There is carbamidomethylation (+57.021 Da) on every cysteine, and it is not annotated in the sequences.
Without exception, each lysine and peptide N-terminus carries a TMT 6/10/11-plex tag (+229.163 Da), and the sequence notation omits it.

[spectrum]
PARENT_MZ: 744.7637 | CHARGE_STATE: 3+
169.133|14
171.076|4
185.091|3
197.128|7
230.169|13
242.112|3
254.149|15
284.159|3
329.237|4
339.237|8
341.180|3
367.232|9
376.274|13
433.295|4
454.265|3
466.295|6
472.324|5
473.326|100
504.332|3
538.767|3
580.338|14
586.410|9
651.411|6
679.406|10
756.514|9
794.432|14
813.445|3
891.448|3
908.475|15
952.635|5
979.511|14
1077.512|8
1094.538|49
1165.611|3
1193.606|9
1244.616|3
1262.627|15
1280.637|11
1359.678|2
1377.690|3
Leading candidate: VHNVDNADVSPVGLIPK
How sure: near certain, 99%
Also possible: nothing close
Modified residues: only the fixed ones
Error: +0.6 ppm
Explained intensity: 92%
Bonds covered: 15 of 16
Measured neutral mass: 2231.269 Da
Stretches of unproven order: G13-L14
Annotation:
| m/z | ion |
|---|---|
| 169.133 | int(PV-CO) |
| 185.091 | int(SP) |
| 197.128 | int(PV) |
| 230.169 | intact tag |
| 254.149 | int(PVG) |
| 284.159 | int(VSP) |
| 329.237 | b1 |
| 341.180 | int(SPVG) |
| 367.232 | int(PVGL) |
| 376.274 | y1 |
| 466.295 | b2 |
| 473.326 | y2 |
| 538.767 | b8-H2O²⁺ |
| 580.338 | b3 |
| 586.410 | y3 |
| 651.411 | a4 |
| 679.406 | b4 |
| 756.514 | y5 |
| 794.432 | b5 |
| 891.448 | b6-NH3 |
| 908.475 | b6 |
| 952.635 | y7 |
| 979.511 | b7 |
| 1077.512 | b8-NH3 |
| 1094.538 | b8 |
| 1165.611 | a9 |
| 1193.606 | b9 |
| 1262.627 | b10-H2O |
| 1280.637 | b10 |
| 1359.678 | b11-H2O |
| 1377.690 | b11 |

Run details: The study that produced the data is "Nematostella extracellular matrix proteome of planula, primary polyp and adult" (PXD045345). Species: Nematostella vectensis. Experimental condition: material: decellularized mesoglea (extracellular matrix). Proteolysis was carried out with trypsin. Instrument for these spectra: Q Exactive.